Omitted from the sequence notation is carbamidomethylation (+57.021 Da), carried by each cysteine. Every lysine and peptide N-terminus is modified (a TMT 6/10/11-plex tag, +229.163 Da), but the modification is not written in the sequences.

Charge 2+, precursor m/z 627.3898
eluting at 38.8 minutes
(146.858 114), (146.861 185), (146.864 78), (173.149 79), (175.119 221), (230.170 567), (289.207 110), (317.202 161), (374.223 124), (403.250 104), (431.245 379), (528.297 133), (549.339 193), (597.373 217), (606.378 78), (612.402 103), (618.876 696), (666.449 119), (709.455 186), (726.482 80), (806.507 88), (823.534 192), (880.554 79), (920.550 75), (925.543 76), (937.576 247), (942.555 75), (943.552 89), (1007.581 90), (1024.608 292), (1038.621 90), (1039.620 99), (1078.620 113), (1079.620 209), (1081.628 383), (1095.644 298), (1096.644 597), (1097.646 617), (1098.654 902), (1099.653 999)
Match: SGGPPPKR
Assignment confidence: 0.99
Modified residues: only the fixed ones | Elemental formula: C50[13C]8H98N14[15N]2O14 | Share of listed intensity explained: 37% | Cleavages seen: 5 of 7 | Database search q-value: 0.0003 | Measured neutral mass: 1252.765 Da
Fragment ions: 618.88 = prec-NH3++, 230.17 = tag ion, 431.25 = b3, 937.58 = y7, 175.12 = y1, 823.53 = y5, 709.46 = y4-NH3, 317.20 = b1, 528.30 = b4, 374.22 = b2, 289.21 = a1, 403.25 = a3, 612.40 = y3-NH3, 806.51 = y5-NH3, 726.48 = y4, 880.55 = y6, 920.55 = y7-NH3

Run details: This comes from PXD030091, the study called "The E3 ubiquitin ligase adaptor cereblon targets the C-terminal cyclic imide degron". Organisms in this study: Homo sapiens and Bos taurus. Experimental condition: strain: MM.1S; material: cultured cells; extract: tryptic peptides, high-pH reversed-phase fraction; fraction: 14. The protease here was trypsin. The measurements used Orbitrap Fusion Lumos as the mass spectrometer and HCD for fragmentation.